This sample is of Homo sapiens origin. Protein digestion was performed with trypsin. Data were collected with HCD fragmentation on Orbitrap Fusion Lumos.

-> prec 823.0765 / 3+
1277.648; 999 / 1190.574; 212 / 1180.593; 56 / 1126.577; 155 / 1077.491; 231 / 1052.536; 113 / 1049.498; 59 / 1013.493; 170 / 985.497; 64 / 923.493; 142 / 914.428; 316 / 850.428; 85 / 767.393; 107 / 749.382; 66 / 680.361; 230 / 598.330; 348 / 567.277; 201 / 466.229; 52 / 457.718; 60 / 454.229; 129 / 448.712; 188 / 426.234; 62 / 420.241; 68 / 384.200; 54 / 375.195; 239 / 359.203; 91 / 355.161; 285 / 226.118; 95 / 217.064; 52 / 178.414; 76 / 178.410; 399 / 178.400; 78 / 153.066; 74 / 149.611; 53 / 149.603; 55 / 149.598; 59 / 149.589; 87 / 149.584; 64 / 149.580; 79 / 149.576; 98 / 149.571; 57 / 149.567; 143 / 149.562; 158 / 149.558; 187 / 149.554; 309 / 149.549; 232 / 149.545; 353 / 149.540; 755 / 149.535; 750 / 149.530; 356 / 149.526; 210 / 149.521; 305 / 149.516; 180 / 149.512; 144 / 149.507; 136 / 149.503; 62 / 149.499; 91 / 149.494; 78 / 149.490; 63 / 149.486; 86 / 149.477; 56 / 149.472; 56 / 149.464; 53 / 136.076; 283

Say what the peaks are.
136.076: Imm-Y; 226.118: PGA internal; 355.161: PGAE internal; 359.203: y3; 420.241: b1; 454.229: PGAEV internal; 466.229: PEPAA internal; 567.277: b2; 598.330: y6; 680.361: b3; 749.382: b4-H2O; 767.393: b4; 850.428: b5-CH4SO; 914.428: b5; 923.493: y9; 1013.493: b6-CH4SO; 1049.498: a6; 1052.536: y10; 1077.491: b6; 1126.577: b7-CH4SO; 1180.593: y12; 1190.574: b7; 1277.648: y13

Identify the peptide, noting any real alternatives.
1. [TMTpro]-DM[Oxidation]ISM[Oxidation]YLPGAEVPEPAAPSR, 99%